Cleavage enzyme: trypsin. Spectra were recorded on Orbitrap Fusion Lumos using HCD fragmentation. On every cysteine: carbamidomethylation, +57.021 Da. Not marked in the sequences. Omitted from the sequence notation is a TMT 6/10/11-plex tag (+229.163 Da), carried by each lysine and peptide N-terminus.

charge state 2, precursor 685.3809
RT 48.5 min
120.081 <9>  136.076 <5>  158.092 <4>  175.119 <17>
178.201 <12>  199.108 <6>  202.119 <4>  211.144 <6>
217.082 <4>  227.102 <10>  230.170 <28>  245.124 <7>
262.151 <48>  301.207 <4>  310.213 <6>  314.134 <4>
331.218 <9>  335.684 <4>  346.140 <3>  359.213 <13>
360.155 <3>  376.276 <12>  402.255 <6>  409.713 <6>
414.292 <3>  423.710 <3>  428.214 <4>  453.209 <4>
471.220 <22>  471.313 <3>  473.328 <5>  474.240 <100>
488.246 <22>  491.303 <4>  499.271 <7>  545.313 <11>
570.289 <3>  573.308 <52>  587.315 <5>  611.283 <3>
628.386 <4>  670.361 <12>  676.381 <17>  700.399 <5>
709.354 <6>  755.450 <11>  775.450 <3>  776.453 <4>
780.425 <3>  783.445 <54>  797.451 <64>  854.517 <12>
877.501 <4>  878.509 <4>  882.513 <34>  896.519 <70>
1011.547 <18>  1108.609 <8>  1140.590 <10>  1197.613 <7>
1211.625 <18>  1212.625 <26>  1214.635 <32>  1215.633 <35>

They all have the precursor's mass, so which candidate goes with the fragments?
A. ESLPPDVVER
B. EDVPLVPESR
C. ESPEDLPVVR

Option: B; peptide: EDVPLVPESR.

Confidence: 0.99
Labelled peaks: b(2) at 474.240, y(8) at 896.519, y(7) at 797.451, b(5) at 783.445, b(3) at 573.308, y(2) at 262.151, b(6) at 882.513, whole tag at 230.170, y(4)-NH3 at 471.220, y(4) at 488.246, y(9) at 1011.547, y(1) at 175.119, parent-H2O++ at 676.381, b(1) at 359.213, b(4) at 670.361, a(6) at 854.517, a(3) at 545.313, a(5) at 755.450, int(PE) at 227.102, a(1) at 331.218, b(8) at 1108.609, y(2)-NH3 at 245.124, int(PL) at 211.144, int(VPL) at 310.213, int(PE-CO) at 199.108, y(6) at 700.399, y(5) at 587.315, int(PES) at 314.134, y(1)-NH3 at 158.092, int(ES) at 217.082, y(8)-H2O at 878.509, y(7)-NH3 at 780.425, y(5)-NH3 at 570.289